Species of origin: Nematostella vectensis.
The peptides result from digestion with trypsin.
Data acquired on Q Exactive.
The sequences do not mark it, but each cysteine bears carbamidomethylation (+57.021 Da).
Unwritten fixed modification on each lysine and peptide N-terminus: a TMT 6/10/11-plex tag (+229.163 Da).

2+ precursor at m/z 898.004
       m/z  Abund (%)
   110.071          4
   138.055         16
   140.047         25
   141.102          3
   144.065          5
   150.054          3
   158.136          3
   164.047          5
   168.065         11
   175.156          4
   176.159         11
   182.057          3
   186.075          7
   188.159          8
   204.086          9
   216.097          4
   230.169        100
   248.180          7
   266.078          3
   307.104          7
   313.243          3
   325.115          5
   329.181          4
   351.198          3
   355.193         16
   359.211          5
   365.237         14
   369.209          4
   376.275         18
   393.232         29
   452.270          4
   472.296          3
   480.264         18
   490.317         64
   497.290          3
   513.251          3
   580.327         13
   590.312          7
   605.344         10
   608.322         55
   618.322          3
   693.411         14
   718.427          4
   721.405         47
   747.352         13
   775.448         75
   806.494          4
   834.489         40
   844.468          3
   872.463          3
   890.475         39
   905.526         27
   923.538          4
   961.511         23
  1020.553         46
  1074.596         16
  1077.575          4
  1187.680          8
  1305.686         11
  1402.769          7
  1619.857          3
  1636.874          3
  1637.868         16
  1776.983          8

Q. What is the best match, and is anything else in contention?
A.
1) YSQILAN[+0.9840]GLDNK, 99%

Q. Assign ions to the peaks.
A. 216.097: SQ internal, 230.169: tag ion, 329.181: SQI internal, 365.237: a1, 376.275: y1, 393.232: b1, 452.270: a2, 480.264: b2, 490.317: y2, 580.327: a3, 590.312: b3-H2O, 605.344: y3, 608.322: b3, 693.411: a4, 718.427: y4, 721.405: b4, 775.448: y5, 806.494: a5, 834.489: b5, 872.463: y6-H2O, 890.475: y6, 905.526: b6, 961.511: y7, 1020.553: b7, 1074.596: y8, 1077.575: b8, 1187.680: y9, 1305.686: b10, 1402.769: y11

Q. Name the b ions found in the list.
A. b1, b2, b3, b4, b5, b6, b7, b8 and b10.

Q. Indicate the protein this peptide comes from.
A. Small ribosomal subunit protein uS13 (NEMVEDRAFT_v1g245261, A7SH82), residues 95 to 106.